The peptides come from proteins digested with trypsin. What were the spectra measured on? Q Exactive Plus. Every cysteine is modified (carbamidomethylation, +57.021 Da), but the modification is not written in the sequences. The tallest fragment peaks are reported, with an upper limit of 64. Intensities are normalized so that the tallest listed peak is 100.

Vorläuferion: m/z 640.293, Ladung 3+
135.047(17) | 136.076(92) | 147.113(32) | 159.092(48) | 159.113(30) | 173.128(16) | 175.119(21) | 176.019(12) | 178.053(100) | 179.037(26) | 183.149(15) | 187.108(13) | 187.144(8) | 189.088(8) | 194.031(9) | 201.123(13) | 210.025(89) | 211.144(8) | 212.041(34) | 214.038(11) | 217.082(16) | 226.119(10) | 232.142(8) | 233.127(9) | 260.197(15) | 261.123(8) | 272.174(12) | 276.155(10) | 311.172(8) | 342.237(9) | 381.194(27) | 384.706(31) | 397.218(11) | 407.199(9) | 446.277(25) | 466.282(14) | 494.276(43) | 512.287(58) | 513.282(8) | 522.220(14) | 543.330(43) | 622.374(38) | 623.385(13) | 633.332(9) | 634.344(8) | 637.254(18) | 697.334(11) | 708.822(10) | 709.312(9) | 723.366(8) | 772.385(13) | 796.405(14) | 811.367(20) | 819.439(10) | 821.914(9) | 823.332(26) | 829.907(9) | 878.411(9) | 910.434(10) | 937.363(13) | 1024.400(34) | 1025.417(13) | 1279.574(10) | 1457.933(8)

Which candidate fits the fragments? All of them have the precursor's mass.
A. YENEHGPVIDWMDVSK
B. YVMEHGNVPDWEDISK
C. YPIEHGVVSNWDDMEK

Selected: C, YPIEHGVVSNWDDMEK. Matched b and y ion counts: 2 for A, 2 for B and 14 for C.

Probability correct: 99%
Fragment assignments: 147.113 -> y1, 276.155 -> y2, 407.199 -> y3, 522.220 -> y4, 637.254 -> y5, 823.332 -> y6, 937.363 -> y7, 1024.400 -> y8, 1279.574 -> y11, 708.822 -> y12 2+, 878.411 -> y15 2+, 261.123 -> b2, 697.334 -> b6, 796.405 -> b7, 233.127 -> a2, 136.076 -> imm. Y, 159.092 -> imm. W